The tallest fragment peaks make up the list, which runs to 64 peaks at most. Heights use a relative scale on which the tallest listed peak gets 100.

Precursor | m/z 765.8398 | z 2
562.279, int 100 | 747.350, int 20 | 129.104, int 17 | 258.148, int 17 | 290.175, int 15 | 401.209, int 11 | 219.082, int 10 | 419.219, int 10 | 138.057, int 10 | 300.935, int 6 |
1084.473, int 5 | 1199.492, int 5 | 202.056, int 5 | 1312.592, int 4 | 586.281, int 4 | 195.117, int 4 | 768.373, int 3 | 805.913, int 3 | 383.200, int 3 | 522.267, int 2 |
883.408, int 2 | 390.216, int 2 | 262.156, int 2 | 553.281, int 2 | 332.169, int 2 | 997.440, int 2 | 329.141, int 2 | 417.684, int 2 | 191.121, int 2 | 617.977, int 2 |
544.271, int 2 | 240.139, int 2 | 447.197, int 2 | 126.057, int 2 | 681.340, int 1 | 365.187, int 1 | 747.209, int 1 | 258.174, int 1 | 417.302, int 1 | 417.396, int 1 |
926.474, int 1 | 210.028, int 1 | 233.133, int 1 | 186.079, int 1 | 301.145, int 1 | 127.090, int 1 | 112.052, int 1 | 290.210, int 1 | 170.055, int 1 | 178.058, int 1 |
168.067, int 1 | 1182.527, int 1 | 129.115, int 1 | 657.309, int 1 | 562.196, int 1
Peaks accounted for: {"y2": 262.156, "y3": 390.216, "y4": 553.281, "y5": 681.340, "y6": 768.373, "y7": 883.408, "y8": 997.440, "y9": 1084.473, "y10": 1199.492, "y11": 1312.592, "b2": 219.082, "b3": 332.169, "b4": 447.197, "b4-CH4SO": 383.200, "imm. R": 129.115}
Best match: AM[+15.9949]IDSNDSQYQSR
Estimated confidence: 0.90
PTMs: oxidation on M2
Theoretical neutral mass: 1529.6416 Da
Error: +15.3 ppm
Bonds covered: 10 of 12
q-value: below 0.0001
Order not fixed by the main ion series: A1-M2, S12-R13

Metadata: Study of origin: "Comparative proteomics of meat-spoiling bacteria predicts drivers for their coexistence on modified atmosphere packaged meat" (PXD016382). The sample: material: bacterial cells; medium: meat simulation medium; time: exponential growth phase. Cleaved with trypsin. Run on Q Exactive HF-X, fragmented with HCD.